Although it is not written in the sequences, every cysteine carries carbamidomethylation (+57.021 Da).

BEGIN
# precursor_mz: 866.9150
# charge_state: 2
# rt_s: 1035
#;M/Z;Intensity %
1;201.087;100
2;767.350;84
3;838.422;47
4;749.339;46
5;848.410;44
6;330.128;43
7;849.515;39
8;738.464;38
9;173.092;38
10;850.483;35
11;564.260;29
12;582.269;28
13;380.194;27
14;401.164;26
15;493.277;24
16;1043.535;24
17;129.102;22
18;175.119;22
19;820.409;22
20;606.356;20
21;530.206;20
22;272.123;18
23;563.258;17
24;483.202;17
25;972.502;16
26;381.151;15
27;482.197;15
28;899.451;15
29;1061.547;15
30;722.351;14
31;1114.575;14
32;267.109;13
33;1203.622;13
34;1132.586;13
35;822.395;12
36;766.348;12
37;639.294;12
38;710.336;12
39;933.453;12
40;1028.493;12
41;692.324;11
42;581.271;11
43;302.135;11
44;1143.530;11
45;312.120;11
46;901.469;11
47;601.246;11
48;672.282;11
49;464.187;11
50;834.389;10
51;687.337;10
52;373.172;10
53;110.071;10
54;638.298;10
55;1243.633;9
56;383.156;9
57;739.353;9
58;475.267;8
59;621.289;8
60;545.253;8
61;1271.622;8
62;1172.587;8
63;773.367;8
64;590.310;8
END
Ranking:
#1 AEEAEAAKVEDKTAEAA [0.99]
Modifications: none | Formula: C71H117N19O31 | Calculated monoisotopic mass: 1731.8163 Da | Backbone bonds with an ion: 13 of 16 | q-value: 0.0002 | Observed mass: 1731.815 Da | Order not shown by the fragments: A1-E2, T13-A14, E15-A16
Annotation: a2 (173.092), b2 (201.087), y3-H2O (272.123), a3 (302.135), b3-H2O (312.120), b3 (330.128), a4 (373.172), b4-H2O (383.156), b4 (401.164), b5 (530.206), b11-H2O(2+) (563.258), y6 (590.310), b6 (601.246), b7 (672.282), y7-H2O (687.337), b14(2+) (722.351), b16(2+) (822.395), y8 (834.389), b9 (899.451), y9 (933.453), b10 (1028.493), y10-H2O (1043.535), y10 (1061.547), y11-H2O (1114.575), y11 (1132.586), b11 (1143.530), y12 (1203.622), b12 (1271.622)

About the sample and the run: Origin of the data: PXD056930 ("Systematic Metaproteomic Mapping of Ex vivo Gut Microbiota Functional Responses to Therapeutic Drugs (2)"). The sample: organism: human gut metagenome; material: feces (ex vivo cultured gut microbiota). Proteolysis: trypsin. The instrument was Orbitrap Exploris 480, and the fragmentation method was HCD.